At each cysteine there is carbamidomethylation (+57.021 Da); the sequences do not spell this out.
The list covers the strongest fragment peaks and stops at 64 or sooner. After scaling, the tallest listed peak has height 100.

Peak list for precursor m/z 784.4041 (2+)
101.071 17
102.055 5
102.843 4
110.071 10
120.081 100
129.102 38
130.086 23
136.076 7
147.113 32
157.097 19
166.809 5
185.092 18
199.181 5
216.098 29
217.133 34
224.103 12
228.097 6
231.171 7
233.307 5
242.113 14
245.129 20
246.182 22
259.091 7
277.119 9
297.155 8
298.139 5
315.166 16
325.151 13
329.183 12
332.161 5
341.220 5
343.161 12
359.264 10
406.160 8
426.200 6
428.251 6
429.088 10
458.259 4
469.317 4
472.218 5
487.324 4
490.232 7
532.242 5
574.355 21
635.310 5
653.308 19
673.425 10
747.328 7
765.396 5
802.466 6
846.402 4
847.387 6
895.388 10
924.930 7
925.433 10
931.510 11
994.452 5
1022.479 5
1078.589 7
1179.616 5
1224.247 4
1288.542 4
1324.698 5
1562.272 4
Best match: FPSGTFEQ(deam)VSQLVK (prob. 0.99)
PTMs: deamidation on Q8 | Monoisotopic mass: 1566.7930 Da | Share of listed intensity explained: 76% | From protein: Vitamin D-binding protein (GC, P02774) | Measured neutral mass: 1566.794 Da | Residues whose order the peaks leave open: F1-P2
Peak annotations:
120.08  imm(F)
129.10  y1-H2O
217.13  a2
147.11  y1
216.10  int(SQ)
130.09  y1-NH3
246.18  y2
574.36  y5
245.13  b2
157.10  int(PS-CO)
185.09  int(PS)
101.07  imm(Q)
315.17  int(VSQ)
242.11  int(PSG)
343.16  int(PSGT)
224.10  int(PSG-H2O)
329.18  int(SQL)
931.51  y8
673.43  y6
359.26  y3
895.39  b8
277.12  int(FE)
297.16  int(VSQ-H2O)
406.16  int(FEQ(deam))
259.09  int(EQ(deam))
490.23  b5
1078.59  y9
802.47  y7
428.25  int(VSQL)
341.22  int(QLV)
994.45  b9
332.16  b3
1179.62  y10
472.22  b5-H2O
102.06  imm(E)
487.32  y4
469.32  y4-H2O

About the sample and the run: Sample organism: Homo sapiens. Experimental condition: clinical group: histologically normal; time: adult; material: monocytes; extract: SDS-PAGE gel protein fractionation; method: gel fractionation, LTQ Orbitrap Velos; fraction: 20. Enzyme: trypsin. Ions fragmented via HCD.